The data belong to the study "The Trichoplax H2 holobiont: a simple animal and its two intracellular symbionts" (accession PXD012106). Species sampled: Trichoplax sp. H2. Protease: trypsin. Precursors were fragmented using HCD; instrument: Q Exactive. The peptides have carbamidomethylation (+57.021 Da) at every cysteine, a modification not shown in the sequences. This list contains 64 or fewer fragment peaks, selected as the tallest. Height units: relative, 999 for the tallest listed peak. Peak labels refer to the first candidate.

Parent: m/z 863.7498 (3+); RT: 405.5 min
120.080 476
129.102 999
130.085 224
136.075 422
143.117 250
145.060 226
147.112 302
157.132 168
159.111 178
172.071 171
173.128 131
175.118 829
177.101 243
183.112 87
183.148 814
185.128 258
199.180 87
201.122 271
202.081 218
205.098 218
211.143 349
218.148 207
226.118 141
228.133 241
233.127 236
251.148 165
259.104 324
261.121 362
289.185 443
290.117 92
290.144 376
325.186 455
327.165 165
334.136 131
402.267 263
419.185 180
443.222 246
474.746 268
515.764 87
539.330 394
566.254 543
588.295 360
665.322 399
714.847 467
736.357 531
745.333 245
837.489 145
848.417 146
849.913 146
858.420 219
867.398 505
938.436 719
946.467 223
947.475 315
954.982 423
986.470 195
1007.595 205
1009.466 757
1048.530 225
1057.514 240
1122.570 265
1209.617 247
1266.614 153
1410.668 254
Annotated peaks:
ion	m/z
Imm-F	120.080
Imm-Y	136.075
b2	145.060
int(LA-CO)	157.132
int(VT-CO)	173.128
y1	175.118
int(VT-H2O)	183.112
int(LP-CO)	183.148
int(LA)	185.128
int(VT)	201.122
int(GSG)	202.081
int(LP)	211.143
int(PY-CO)	233.127
int(PY)	261.121
int(TMG)	290.117
y2	290.144
y3	419.185
b10-H2O++	515.764
y4	566.254
b6	588.295
y5	665.322
y6	736.357
b8	848.417
y7	867.398
y8	938.436
b9	947.475
y9	1009.466
b10	1048.530
y10	1122.570
y12	1266.614
y14	1410.668
Putative peptide: GSSDKLPYVTMGSGSLAAMAVFEDR
Probability correct: 99%
Modifications: none
Molecular formula: C111H177N29O38S2
Calculated mass: 2588.2251 Da
Error: +1.0 ppm
Matched intensity: 55%
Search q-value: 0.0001
Measured neutral mass: 2588.228 Da
Residues the ladder does not order: G1-S2, S3-L6, P7-Y8, G12-S13, G14-S15